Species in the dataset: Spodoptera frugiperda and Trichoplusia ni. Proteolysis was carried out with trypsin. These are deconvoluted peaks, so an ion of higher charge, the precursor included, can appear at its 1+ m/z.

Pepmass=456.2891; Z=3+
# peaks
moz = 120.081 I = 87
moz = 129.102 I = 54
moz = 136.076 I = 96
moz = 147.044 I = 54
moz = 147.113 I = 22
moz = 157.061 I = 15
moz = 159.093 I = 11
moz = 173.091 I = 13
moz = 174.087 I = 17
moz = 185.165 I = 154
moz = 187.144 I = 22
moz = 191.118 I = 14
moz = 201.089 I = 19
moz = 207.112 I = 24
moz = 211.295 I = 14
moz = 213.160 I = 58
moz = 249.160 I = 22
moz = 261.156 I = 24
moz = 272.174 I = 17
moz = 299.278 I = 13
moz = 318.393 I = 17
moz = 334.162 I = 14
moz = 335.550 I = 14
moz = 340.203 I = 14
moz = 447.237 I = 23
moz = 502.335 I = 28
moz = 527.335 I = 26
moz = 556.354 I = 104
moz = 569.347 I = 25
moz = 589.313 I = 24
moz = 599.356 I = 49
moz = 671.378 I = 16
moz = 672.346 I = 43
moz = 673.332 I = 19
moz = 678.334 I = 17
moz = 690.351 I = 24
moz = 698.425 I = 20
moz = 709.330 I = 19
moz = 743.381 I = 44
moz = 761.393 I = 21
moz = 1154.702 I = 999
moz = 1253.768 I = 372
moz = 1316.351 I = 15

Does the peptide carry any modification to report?
Yes, namely deamidation on N7.

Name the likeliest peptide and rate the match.
IVTIIRN[+0.9840]GVKPR
Match probability: 95%
Close rivals: none close

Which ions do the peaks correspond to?
1154.702	y10
1253.768	y11
185.165	a2
556.354	y5
213.160	b2
527.335	y9++
569.347	y10-NH3++
272.174	y2
671.378	y6

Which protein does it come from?
non-specific serine/threonine protein kinase (LOC118263114, A0A2H1VJY5, Spodoptera frugiperda), residues 197 to 208 (not unique: other genes encoding it, 1).